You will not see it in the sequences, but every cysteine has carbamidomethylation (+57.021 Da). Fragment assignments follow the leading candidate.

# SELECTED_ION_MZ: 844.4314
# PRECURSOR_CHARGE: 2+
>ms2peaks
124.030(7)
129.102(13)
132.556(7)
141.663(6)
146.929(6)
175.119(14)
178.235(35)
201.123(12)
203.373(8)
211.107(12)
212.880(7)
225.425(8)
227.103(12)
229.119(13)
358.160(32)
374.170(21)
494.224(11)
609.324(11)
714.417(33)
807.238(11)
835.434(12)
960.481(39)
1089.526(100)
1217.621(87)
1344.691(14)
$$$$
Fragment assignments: 175.119 = y1; 714.417 = y6; 960.481 = y8; 1089.526 = y9; 1217.621 = y10; 229.119 = b2; 358.160 = b3; 211.107 = b2-H2O; 201.123 = a2; 835.434 = p-H2O²⁺
Matches:
1. EVEIKEDMPTILDR	very high
Elemental formula: C72H122N18O26S; Precursor error: -0.9 ppm; Explained intensity: 67%; Bond coverage: 7 of 13; Measured neutral mass: 1686.848 Da

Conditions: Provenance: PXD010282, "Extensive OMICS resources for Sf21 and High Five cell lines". The study's record names Spodoptera frugiperda and Trichoplusia ni. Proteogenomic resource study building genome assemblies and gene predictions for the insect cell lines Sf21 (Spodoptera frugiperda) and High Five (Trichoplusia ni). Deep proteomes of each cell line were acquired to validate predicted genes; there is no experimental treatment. Sample conditions: strain: High Five; material: cells; extract: tryptic peptides, high pH reversed-phase prefractionated; method: MaxQuant Andromeda peak list, HCD FTMS. Enzymatic digestion was performed using trypsin. These are deconvoluted peaks, so an ion of higher charge, the precursor included, can appear at its 1+ m/z.